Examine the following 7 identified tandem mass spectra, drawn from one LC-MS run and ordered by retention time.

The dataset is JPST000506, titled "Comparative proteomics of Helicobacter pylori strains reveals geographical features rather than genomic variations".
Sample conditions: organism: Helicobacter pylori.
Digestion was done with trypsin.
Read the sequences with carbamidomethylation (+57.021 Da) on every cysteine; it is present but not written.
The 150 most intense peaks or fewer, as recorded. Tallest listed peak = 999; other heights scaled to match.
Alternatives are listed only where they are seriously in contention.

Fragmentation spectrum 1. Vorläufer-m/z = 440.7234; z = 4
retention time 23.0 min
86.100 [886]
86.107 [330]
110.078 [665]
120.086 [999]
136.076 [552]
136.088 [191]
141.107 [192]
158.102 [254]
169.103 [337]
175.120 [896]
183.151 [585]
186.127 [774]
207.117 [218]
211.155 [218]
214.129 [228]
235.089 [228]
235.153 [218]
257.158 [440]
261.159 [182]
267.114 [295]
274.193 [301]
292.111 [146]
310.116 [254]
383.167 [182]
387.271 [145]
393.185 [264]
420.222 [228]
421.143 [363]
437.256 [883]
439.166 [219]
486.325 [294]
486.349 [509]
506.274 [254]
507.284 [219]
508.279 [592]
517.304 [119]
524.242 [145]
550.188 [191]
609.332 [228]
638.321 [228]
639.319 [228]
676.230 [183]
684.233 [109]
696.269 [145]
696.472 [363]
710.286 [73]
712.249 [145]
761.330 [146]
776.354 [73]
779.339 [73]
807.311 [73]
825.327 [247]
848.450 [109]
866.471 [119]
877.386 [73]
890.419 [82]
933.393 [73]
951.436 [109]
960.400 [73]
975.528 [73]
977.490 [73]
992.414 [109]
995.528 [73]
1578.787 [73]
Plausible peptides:
* NVIEGDHEGSLTAYVR (almost certain)
Mods: none
Precursor error: +6.1 ppm
Matched intensity: 37%
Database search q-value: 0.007
Measured neutral mass: 1758.864 Da
Explained peaks:
| m/z | ion |
|---|---|
| 136.076 | immonium Y |
| 175.120 | y1 |
| 186.127 | a2 |
| 214.129 | b2 |
| 257.158 | y2-NH3 |
| 274.193 | y2 |
| 310.116 | int GDH |
| 383.167 | b7++ |
| 420.222 | y3-NH3 |
| 437.256 | y3 |
| 439.166 | int EGDH |
| 508.279 | y4 |
| 609.332 | y5 |
| 848.450 | y8-H2O |
| 866.471 | y8 |
| 877.386 | b8-NH3 |
| 933.393 | b9-H2O |
| 951.436 | b9 |
| 977.490 | y9-H2O |
| 995.528 | y9 |

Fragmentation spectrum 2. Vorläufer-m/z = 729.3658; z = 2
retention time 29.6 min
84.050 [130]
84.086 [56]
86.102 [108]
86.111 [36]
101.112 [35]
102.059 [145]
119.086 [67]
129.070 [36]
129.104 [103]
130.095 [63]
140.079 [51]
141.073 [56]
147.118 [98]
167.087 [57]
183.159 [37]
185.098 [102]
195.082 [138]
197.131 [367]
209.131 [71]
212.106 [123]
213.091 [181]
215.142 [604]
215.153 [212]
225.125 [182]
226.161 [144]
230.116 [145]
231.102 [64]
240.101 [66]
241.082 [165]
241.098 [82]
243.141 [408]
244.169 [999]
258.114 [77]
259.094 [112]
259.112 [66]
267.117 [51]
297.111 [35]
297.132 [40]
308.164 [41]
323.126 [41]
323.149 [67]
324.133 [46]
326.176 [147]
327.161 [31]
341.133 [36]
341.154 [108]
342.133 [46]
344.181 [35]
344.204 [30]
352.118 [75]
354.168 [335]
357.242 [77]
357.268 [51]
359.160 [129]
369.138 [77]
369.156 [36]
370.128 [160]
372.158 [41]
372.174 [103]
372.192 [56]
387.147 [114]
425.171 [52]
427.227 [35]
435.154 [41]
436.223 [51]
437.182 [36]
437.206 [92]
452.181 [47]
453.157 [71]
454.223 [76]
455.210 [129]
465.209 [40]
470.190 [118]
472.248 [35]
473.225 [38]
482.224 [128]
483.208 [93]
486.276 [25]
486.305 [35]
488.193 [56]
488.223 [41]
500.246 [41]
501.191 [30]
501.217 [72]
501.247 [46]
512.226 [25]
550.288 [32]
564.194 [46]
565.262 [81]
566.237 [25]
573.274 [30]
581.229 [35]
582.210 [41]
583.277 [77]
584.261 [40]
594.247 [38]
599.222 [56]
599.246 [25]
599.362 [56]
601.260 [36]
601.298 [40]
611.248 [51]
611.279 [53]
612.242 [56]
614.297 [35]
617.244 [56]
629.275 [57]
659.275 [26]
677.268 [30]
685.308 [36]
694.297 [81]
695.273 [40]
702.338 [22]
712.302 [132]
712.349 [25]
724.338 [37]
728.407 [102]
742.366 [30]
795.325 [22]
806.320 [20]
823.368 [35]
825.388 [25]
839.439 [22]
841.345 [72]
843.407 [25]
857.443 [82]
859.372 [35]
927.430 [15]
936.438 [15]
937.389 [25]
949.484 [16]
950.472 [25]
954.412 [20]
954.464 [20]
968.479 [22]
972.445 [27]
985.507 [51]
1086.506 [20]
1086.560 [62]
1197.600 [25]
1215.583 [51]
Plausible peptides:
* ELETQEELEIPK (almost certain)
Mods: none
Precursor error: -8.7 ppm
Matched intensity: 41%
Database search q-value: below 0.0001
Measured neutral mass: 1456.717 Da
Explained peaks:
| m/z | ion |
|---|---|
| 102.059 | a1 |
| 129.104 | y1-H2O |
| 147.118 | y1 |
| 215.142 | a2 |
| 225.125 | b2-H2O |
| 243.141 | b2 |
| 244.169 | y2 |
| 344.181 | a3 |
| 354.168 | b3-H2O |
| 357.242 | y3 |
| 359.160 | int ETQ |
| 369.138 | int QEE-H2O |
| 372.174 | b3 |
| 387.147 | int QEE |
| 455.210 | b4-H2O |
| 473.225 | b4 |
| 486.276 | y4 |
| 488.193 | int ETQE |
| 501.217 | int EELE |
| 583.277 | b5-H2O |
| 584.261 | b5-NH3 |
| 599.362 | y5 |
| 601.298 | b5 |
| 712.302 | b6-H2O |
| 839.439 | y7-H2O |
| 841.345 | b7-H2O |
| 857.443 | y7 |
| 859.372 | b7 |
| 954.412 | b8-H2O |
| 968.479 | y8-NH3 |
| 972.445 | b8 |
| 985.507 | y8 |
| 1086.560 | y9 |
| 1197.600 | y10-H2O |
| 1215.583 | y10 |

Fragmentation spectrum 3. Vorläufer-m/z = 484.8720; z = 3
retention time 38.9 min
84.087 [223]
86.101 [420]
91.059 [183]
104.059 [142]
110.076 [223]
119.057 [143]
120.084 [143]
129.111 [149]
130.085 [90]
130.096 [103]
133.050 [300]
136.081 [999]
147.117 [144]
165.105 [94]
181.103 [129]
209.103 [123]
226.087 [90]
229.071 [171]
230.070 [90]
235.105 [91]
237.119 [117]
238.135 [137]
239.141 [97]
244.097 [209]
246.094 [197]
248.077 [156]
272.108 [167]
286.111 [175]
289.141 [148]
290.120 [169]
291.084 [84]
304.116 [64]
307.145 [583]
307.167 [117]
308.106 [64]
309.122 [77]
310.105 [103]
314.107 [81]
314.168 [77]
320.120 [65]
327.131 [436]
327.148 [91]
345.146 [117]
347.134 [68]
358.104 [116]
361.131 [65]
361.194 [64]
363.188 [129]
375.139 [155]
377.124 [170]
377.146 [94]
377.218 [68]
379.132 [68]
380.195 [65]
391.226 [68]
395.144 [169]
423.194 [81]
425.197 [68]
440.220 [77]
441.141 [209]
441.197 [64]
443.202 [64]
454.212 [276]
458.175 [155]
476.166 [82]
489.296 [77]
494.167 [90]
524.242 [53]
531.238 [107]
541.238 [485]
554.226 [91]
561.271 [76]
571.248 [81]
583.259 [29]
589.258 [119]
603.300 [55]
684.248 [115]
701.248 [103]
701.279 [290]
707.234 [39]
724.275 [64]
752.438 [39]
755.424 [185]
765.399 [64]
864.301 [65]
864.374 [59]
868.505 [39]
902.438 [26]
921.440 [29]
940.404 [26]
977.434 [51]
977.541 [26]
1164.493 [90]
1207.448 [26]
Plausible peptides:
* MNETLYCSFCK (almost certain)
Mods: only the fixed ones
Precursor error: +4.0 ppm
Matched intensity: 37%
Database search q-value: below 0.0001
From protein: ATP-dependent Clp protease ATP-binding subunit ClpX (clpX, O25926)
Location: 1-11
Measured neutral mass: 1451.594 Da
Explained peaks:
| m/z | ion |
|---|---|
| 120.084 | immonium F |
| 130.085 | y1-NH3 |
| 147.117 | y1 |
| 229.071 | b2-NH3 |
| 246.094 | b2 |
| 290.120 | y2-NH3 |
| 307.145 | y2 |
| 327.131 | int NET-H2O |
| 345.146 | int NET |
| 347.134 | a3 |
| 358.104 | b3-NH3 |
| 375.139 | b3 |
| 377.124 | int CSF-H2O |
| 395.144 | int CSF |
| 441.197 | y10+++ |
| 454.212 | y3 |
| 458.175 | b4-H2O |
| 476.166 | b4 |
| 531.238 | y8-NH3++ |
| 541.238 | y4 |
| 561.271 | a5 |
| 571.248 | b5-H2O |
| 589.258 | b5 |
| 684.248 | y5-NH3 |
| 701.279 | y5 |
| 864.374 | y6 |
| 977.434 | y7 |

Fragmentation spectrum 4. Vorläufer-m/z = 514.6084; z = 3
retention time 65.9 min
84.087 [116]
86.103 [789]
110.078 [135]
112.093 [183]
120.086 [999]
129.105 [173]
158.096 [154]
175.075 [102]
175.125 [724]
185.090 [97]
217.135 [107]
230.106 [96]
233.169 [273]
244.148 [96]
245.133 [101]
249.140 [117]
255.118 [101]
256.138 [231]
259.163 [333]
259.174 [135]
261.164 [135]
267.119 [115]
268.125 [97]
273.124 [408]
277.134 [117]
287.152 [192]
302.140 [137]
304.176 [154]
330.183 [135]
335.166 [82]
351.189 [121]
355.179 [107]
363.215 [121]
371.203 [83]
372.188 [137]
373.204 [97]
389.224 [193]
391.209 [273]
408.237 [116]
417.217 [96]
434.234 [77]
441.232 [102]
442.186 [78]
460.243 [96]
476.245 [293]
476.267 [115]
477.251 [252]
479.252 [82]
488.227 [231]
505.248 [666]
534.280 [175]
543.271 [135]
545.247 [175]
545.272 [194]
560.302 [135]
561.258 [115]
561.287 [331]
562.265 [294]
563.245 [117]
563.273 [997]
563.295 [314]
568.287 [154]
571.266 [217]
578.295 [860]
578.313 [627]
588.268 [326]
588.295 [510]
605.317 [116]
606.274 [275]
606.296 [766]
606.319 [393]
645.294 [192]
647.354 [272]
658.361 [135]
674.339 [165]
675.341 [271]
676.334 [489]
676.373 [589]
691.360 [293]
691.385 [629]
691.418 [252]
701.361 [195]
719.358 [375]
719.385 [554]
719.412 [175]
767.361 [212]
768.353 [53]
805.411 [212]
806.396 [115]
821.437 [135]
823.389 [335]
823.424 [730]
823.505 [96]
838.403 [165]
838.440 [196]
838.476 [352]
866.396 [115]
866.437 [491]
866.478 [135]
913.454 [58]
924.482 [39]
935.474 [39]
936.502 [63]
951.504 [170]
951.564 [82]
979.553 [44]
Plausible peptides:
* RFSNTLFLSSVDR (almost certain)
Mods: none
Precursor error: +2.3 ppm
Matched intensity: 47%
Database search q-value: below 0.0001
From protein: Membrane protein insertase YidC (yidC, O25989)
Location: 252-264
Measured neutral mass: 1540.803 Da
Explained peaks:
| m/z | ion |
|---|---|
| 158.096 | y1-NH3 |
| 175.125 | y1 |
| 230.106 | y4-NH3++ |
| 261.164 | int LF |
| 273.124 | y2-NH3 |
| 287.152 | b2-NH3 |
| 304.176 | b2 |
| 351.189 | b6-H2O++ |
| 363.215 | a3 |
| 371.203 | y3-H2O |
| 372.188 | y3-NH3 |
| 373.204 | b3-H2O |
| 389.224 | y3 |
| 391.209 | b3 |
| 460.243 | y8-NH3++ |
| 476.245 | y4 |
| 477.251 | a4 |
| 488.227 | b4-NH3 |
| 505.248 | b4 |
| 545.272 | y5-H2O |
| 563.273 | y5 |
| 568.287 | b10-H2O++ |
| 578.295 | a5 |
| 588.295 | b5-H2O |
| 606.296 | b5 |
| 658.361 | y6-H2O |
| 675.341 | b12-H2O++ |
| 676.373 | y6 |
| 691.385 | a6 |
| 701.361 | b6-H2O |
| 719.385 | b6 |
| 805.411 | y7-H2O |
| 806.396 | y7-NH3 |
| 823.424 | y7 |
| 866.437 | b7 |
| 936.502 | y8 |
| 979.553 | b8 |

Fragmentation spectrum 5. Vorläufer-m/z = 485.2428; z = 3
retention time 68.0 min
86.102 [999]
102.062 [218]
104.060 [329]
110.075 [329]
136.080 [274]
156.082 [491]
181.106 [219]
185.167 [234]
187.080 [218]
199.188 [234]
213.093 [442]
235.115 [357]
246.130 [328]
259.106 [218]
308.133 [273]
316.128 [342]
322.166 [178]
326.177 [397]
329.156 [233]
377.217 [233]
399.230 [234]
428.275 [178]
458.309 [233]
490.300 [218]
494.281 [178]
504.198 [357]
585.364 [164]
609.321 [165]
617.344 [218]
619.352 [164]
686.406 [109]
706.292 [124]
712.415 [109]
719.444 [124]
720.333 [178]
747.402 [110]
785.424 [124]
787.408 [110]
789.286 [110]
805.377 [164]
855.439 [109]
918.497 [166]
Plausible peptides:
* IVYCIGEELTTR (highly likely)
Mods: only the fixed ones
Precursor error: -14.9 ppm
Matched intensity: 11%
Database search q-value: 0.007
From protein: Triosephosphate isomerase (tpiA, P56076)
Location: 118-129
Measured neutral mass: 1452.707 Da
Explained peaks:
| m/z | ion |
|---|---|
| 185.167 | a2 |
| 377.217 | y3 |
| 490.300 | y4 |
| 619.352 | y5 |
| 787.408 | y7-H2O |
| 918.497 | y8 |

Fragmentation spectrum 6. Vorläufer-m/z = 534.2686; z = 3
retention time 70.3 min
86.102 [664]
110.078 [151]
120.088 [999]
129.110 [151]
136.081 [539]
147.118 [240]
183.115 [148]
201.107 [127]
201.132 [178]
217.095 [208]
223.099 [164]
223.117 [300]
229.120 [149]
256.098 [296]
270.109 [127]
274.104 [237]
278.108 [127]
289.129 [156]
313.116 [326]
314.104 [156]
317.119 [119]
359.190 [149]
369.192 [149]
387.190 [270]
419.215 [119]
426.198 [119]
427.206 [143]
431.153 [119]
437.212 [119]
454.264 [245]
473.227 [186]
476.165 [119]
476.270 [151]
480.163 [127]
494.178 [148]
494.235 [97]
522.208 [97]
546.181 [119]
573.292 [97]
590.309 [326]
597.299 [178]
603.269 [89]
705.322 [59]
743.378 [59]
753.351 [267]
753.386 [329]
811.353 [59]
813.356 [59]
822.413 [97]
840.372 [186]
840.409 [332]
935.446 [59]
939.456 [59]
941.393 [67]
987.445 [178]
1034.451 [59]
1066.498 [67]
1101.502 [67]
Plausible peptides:
* IGTDINFSYNDTIK (almost certain)
Mods: none
Precursor error: +3.7 ppm
Matched intensity: 26%
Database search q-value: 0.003
Measured neutral mass: 1599.784 Da
Explained peaks:
| m/z | ion |
|---|---|
| 147.118 | y1 |
| 274.104 | int GTD |
| 359.190 | a4 |
| 387.190 | b4 |
| 476.270 | y4 |
| 494.235 | y8++ |
| 573.292 | y5-NH3 |
| 590.309 | y5 |
| 597.299 | b6-NH3 |
| 743.378 | b7-H2O |
| 753.386 | y6 |
| 822.413 | y7-H2O |
| 840.409 | y7 |
| 987.445 | y8 |
| 1101.502 | y9 |

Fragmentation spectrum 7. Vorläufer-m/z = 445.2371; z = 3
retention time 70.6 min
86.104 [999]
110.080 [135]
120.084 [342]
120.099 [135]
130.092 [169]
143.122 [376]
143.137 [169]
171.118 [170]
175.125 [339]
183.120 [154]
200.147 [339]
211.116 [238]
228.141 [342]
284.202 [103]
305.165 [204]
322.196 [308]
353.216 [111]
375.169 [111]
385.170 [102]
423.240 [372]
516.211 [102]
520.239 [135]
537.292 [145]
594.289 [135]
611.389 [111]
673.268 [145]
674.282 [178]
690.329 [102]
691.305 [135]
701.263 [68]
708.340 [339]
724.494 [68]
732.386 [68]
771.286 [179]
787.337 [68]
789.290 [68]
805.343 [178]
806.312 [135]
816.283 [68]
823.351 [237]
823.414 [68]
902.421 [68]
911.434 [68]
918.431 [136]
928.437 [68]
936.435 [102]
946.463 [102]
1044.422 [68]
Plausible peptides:
* GLLNIDNGNTFR (almost certain)
Mods: none
Precursor error: +8.1 ppm
Matched intensity: 51%
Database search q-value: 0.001
Measured neutral mass: 1332.689 Da
Explained peaks:
| m/z | ion |
|---|---|
| 120.084 | immonium F |
| 143.122 | a2 |
| 171.118 | b2 |
| 175.125 | y1 |
| 228.141 | int LN |
| 284.202 | b3 |
| 305.165 | y2-NH3 |
| 322.196 | y2 |
| 423.240 | y3 |
| 520.239 | y4-NH3 |
| 537.292 | y4 |
| 594.289 | y5 |
| 690.329 | y6-H2O |
| 691.305 | y6-NH3 |
| 708.340 | y6 |
| 805.343 | y7-H2O |
| 806.312 | y7-NH3 |
| 823.351 | y7 |
| 911.434 | b9 |
| 918.431 | y8-H2O |
| 936.435 | y8 |